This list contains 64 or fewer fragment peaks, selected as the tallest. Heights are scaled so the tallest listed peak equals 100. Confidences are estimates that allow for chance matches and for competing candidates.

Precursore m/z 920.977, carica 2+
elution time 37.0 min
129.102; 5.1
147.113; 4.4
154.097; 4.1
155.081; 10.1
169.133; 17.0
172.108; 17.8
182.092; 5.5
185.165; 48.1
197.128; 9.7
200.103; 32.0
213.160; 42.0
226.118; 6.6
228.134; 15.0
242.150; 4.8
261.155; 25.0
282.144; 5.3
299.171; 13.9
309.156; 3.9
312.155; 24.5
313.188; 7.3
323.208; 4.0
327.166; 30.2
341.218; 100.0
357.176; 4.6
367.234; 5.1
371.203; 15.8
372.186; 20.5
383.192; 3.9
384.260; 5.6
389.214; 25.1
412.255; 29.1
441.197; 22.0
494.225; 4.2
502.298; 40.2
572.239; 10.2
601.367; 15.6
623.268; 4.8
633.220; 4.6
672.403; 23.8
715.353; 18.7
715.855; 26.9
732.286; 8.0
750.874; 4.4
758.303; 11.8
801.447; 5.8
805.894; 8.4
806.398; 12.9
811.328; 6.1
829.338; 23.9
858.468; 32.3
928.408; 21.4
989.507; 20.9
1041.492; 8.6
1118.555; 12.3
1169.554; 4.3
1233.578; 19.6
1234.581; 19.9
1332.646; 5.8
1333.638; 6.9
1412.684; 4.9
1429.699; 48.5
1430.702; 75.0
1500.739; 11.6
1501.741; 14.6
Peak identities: y_1-H2O (129.10); y_1 (147.11); internal PV-CO (169.13); internal QA-CO (172.11); a_2 (185.17); internal PV (197.13); internal QA (200.10); b_2 (213.16); internal VQ (228.13); internal IQ (242.15); y_2 (261.16); internal VQA (299.17); internal PVD (312.16); b_3-H2O (323.21); b_3 (341.22); internal GEAV (357.18); y_3-H2O (371.20); y_3-NH3 (372.19); internal APVD (383.19); a_4 (384.26); y_3 (389.21); b_4 (412.26); internal PVDE (441.20); y_4 (502.30); internal PVDEM (572.24); y_5 (601.37); y_6 (672.40); y_13^2 (715.35); y_13^2 isotope (715.86); y_14^2 (750.87); y_7 (801.45); y_15-H2O^2 (805.89); y_15-H2O^2 isotope (806.40); y_8 (858.47); y_9 (989.51); y_10 (1118.56); b_11 (1169.55); y_11 (1233.58); y_11 isotope (1234.58); y_12 (1332.65); y_12 isotope (1333.64); y_13-NH3 (1412.68); y_13 (1429.70); y_13 isotope (1430.70); y_14 (1500.74); y_14 isotope (1501.74)
Proposed peptide: LVQAPVDEMGEAVIQNK
Confidence: 99%
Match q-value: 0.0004
Neutral mass: 1839.939 Da
Order not fixed by the main ion series: L1-V2

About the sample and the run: Proteins were digested with trypsin. Data were collected on Orbitrap Fusion.